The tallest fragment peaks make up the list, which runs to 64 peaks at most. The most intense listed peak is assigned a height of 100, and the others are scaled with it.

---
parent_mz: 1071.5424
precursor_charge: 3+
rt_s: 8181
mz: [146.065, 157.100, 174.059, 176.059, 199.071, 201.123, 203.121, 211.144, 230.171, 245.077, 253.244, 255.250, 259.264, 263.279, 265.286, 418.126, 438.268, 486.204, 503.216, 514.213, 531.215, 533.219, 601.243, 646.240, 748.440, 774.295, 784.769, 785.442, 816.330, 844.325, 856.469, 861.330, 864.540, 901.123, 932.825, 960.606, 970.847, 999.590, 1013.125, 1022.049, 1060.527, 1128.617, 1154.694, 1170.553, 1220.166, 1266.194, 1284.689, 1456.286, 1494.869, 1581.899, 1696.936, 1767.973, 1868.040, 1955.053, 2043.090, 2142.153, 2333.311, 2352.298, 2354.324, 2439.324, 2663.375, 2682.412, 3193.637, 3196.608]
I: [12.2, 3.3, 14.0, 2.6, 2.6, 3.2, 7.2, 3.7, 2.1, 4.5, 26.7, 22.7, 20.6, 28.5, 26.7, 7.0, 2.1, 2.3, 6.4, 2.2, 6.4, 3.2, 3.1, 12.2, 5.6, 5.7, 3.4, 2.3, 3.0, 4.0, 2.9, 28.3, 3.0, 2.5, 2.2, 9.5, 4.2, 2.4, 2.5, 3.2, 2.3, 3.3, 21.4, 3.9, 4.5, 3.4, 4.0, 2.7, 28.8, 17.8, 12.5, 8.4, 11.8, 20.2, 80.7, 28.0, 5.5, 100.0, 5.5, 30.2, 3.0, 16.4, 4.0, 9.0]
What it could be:
- (+42.01)-MEDLDQSPLVSSTADSPSRPPPPPAFK(+304.21) (prob. 99%)
Mods: acetylation on the N-terminus and a TMTpro tag on K27
Molecular formula: C135[13C]7H223N33[15N]2O47S
Error: +0.7 ppm
Share of listed intensity explained: 62%
Source protein: Reticulon (Rtn4, A0A9J7J7W4)
Taxon: Cricetulus griseus
Neutral mass: 3211.605 Da
Interpreted peaks:
  146.065 a1
  174.059 b1
  211.144 PL internal
  245.077 ED internal
  418.126 b3
  503.216 a4
  531.215 b4
  646.240 b5
  774.295 b6
  861.330 b7
  970.847 y25^3
  1022.049 y17^2
  1154.694 y8
  1220.166 y21^2
  1494.869 y11
  1581.899 y12
  1696.936 y13
  1767.973 y14
  2043.090 y17
  2142.153 y18
  2352.298 y20
  2439.324 y21
  2682.412 y23

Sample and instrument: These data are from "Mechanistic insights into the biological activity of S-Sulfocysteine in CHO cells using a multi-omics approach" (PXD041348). Source organism: Cricetulus griseus. Experimental condition: run type: fraction series; strain: CHO-K1 GS; material: cells; extract: tryptic peptides, high pH reversed-phase fraction; fraction: fraction 2. Protease: trypsin. Acquisition was done on timsTOF Pro.